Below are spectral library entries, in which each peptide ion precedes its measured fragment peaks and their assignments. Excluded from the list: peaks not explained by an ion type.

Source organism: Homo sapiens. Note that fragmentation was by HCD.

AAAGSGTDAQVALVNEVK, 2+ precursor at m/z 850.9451
* 115.0871 -> 59 a2
* 129.1024 -> 129 y1-H2O
* 130.0865 -> 95 y1-NH3
* 143.0821 -> 317 b2
* 147.1128 -> 198 y1
* 159.0762 -> 65 internal GT
* 214.1209 -> 85 b3
* 243.1459 -> 74 a4
* 246.1823 -> 334 y2
* 271.1408 -> 97 b4
* 287.1355 -> 91 internal AAGS
* 340.1631 -> 143 b5-H2O
* 343.1598 -> 150 internal VNE
* 358.1725 -> 154 b5
* 489.2682 -> 854 y4
* 498.2300 -> 112 b7-H2O
* 588.3337 -> 635 y5
* 701.4211 -> 492 y6
* 770.9048 -> 157 y16-H2O++
* 772.4587 -> 999 y7
* 871.5237 -> 684 y8
* 1070.6232 -> 458 y10
* 1185.6527 -> 468 y11
* 1186.6495 -> 483 y11 iso1
* 1343.7166 -> 453 y13
Assignment confidence: 99%

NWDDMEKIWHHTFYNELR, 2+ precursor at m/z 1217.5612
* 110.0718 -> 131 immonium H
* 120.0811 -> 48 immonium F
* 159.0915 -> 90 immonium W
* 175.1193 -> 431 y1
* 273.1357 -> 168 a2
* 288.2030 -> 378 y2
* 301.1291 -> 163 b2
* 514.1571 -> 78 b4-NH3
* 531.1891 -> 229 b4
* 531.2833 -> 117 y4
* 662.2242 -> 50 b5
* 694.3541 -> 168 y5
* 791.2662 -> 186 b6
* 822.4269 -> 176 y12++
* 841.4249 -> 206 y6
* 942.4678 -> 373 y7
* 952.4734 -> 259 y14++
* 952.9741 -> 482 y14++ iso1
* 1009.9869 -> 260 y15++
* 1010.4852 -> 392 y15++ iso1
* 1032.4471 -> 438 b8
* 1061.5094 -> 49 y8-H2O
* 1079.5297 -> 671 y8
* 1209.0503 -> 999 precursor-NH3++
* 1338.5576 -> 52 b10-NH3
* 1355.5868 -> 235 b10
* 1402.6659 -> 765 y10
* 1492.6274 -> 103 b11
* 1515.7545 -> 304 y11
* 1593.6783 -> 49 b12
Assignment confidence: 99%

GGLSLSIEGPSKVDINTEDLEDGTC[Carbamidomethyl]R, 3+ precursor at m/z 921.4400
* 228.1339 -> 309 b3
* 297.1555 -> 841 b4-H2O
* 315.1675 -> 186 b4
* 493.2204 -> 999 y4
* 608.2451 -> 624 y5
* 737.2944 -> 844 y6
* 832.3745 -> 184 y7-H2O
* 850.3723 -> 841 y7
* 965.4047 -> 935 y8
* 966.4208 -> 377 y17-NH3++
* 1003.4700 -> 290 y18++
* 1059.4788 -> 758 y19-NH3++
* 1094.4529 -> 737 y9
* 1168.0344 -> 296 y21++
* 1195.4862 -> 331 y10
* 1309.5237 -> 332 y11
* 1537.6484 -> 340 y13
* 1636.7155 -> 297 y14
Assignment confidence: 99%